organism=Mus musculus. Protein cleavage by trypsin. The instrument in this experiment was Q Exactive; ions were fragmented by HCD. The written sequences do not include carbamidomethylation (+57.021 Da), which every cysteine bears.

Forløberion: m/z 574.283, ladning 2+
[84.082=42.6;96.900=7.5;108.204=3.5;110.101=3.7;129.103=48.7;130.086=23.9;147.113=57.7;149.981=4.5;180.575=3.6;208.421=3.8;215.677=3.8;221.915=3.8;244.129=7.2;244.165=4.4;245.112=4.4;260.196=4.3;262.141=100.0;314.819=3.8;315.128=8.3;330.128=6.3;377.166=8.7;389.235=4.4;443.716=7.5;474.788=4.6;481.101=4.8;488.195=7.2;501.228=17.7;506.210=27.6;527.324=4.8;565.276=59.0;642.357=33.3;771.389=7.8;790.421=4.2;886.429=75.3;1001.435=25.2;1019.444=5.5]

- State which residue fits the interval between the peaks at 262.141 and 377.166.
  The step is 115.025; aspartate (D) has residue mass 115.027 and matches it.

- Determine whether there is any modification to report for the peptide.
  No, none.

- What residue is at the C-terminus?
  The residue is lysine (K).

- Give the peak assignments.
  y1: 147.113
y2: 262.141
y3: 377.166
y4: 506.210
b4: 527.324
b5: 642.357
b6: 771.389
b7: 886.429
b7²⁺: 443.716
b8: 1001.435
b8²⁺: 501.228
y1-H2O: 129.103
y1-NH3: 130.086
y2-H2O: 244.129
y2-NH3: 245.112
y4-H2O: 488.195
p-H2O²⁺: 565.276
K-NH3 immonium: 84.082

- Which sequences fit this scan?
  RIKEDEDDK (confident)

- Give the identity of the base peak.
  The peak at m/z 262.141 is the ion y2, which here means the last 2 residues (DK), charge 1+.

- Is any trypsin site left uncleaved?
  2 (after R1 and K3).

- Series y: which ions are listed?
  y1, y2, y3 and y4.

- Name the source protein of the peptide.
  Endoplasmin (Hsp90b1, P08113), residues 700 to 708.